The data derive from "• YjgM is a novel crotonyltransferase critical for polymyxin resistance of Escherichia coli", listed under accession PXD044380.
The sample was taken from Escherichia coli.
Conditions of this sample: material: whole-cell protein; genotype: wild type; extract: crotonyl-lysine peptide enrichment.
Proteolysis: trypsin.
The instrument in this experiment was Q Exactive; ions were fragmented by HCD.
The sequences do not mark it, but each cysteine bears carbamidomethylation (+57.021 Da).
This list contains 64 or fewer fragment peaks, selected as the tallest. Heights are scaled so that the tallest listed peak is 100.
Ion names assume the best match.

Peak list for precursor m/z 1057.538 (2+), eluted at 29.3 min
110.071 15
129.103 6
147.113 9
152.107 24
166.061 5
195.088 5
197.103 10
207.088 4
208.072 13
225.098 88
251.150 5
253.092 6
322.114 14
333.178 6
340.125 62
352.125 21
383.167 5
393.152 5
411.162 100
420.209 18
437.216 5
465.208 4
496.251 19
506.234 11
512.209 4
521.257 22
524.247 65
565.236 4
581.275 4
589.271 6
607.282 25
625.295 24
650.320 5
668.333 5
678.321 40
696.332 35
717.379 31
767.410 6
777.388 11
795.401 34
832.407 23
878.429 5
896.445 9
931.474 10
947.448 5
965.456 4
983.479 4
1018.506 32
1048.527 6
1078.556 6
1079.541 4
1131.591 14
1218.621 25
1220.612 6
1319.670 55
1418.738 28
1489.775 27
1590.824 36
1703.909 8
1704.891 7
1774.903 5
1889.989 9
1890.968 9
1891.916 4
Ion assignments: 147.113 (y1), 333.178 (y3), 420.209 (y4), 521.257 (y5), 717.379 (y6), 832.407 (y7), 931.474 (y8), 1018.506 (y9), 1131.591 (y10), 1218.621 (y11), 1319.670 (y12), 1418.738 (y13), 1489.775 (y14), 1590.824 (y15), 1703.909 (y16), 225.098 (b2), 340.125 (b3), 411.162 (b4), 524.247 (b5), 625.295 (b6), 696.332 (b7), 795.401 (b8), 896.445 (b9), 983.479 (b10), 129.103 (y1-H2O), 207.088 (b2-H2O), 322.114 (b3-H2O), 393.152 (b4-H2O), 506.234 (b5-H2O), 607.282 (b6-H2O), 678.321 (b7-H2O), 777.388 (b8-H2O), 1078.556 (b11-H2O), 197.103 (a2), 383.167 (a4), 496.251 (a5), 668.333 (a7), 767.410 (a8), 1048.527 (parent-H2O^2), 253.092 (internal-HD), 437.216 (internal-HDAL), 110.071 (imm H)
Best match: SHDALTAVTSLSVDK[Crotonyl]TSGEK (confidence 99%)
Elemental formula: C89H148N24O35
Theoretical neutral mass: 2113.0539 Da
Bonds covered: 17 of 19
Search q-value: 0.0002
From protein: Large ribosomal subunit protein bL32 (rpmF, P0A7N5)
Protein's organism: Escherichia coli
Measured neutral mass: 2113.061 Da
Order not fixed by the main ion series: S1-H2, G18-E19